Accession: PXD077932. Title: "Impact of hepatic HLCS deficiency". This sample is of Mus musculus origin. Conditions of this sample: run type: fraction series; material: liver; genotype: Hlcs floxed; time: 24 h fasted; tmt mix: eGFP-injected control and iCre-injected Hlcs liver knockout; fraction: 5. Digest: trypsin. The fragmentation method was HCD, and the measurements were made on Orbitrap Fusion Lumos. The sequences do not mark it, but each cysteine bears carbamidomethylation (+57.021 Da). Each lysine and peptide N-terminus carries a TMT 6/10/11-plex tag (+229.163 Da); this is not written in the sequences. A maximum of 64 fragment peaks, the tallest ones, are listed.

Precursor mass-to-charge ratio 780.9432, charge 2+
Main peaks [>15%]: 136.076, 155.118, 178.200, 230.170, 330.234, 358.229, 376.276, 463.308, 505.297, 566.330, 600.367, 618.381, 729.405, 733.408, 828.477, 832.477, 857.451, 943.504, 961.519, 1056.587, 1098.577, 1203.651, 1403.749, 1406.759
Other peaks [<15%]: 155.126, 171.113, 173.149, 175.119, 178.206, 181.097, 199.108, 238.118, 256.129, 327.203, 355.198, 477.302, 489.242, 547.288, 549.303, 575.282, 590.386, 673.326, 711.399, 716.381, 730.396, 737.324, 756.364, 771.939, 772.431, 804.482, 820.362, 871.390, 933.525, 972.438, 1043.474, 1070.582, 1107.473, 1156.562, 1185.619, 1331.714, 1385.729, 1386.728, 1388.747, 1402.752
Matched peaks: 376.276: y1 +K, 463.308: y2 +S, 600.367: y3 +H, 729.405: y4 +E, 828.477: y5 +V, 943.504: y6 +D, 1056.587: y7 +L, 1203.651: y8 +F, 358.229: b1 +Q, 505.297: b2 +F, 618.381: b3 +L, 733.408: b4 +D, 832.477: b5 +V, 961.519: b6 +E, 1098.577: b7 +H, 1185.619: b8 +S, 711.399: y4-H2O, 716.381: b4-NH3, 330.234: a1, 477.302: a2, 590.386: a3, 804.482: a5, 933.525: a6, 1070.582: a7, 771.939: precursor-H2O++, 772.431: precursor-NH3++, 230.170: cleaved tag
Top hit: QFLDVEHSK
Estimated confidence: almost certain, 99%
Formula: C65[13C]8H115N15[15N]2O20; Monoisotopic mass: 1559.8713 Da; Share of listed intensity explained: 64%; Protein: Fatty acid synthase (Fasn, P19096); Taxon: Mus musculus; Neutral mass: 1559.872 Da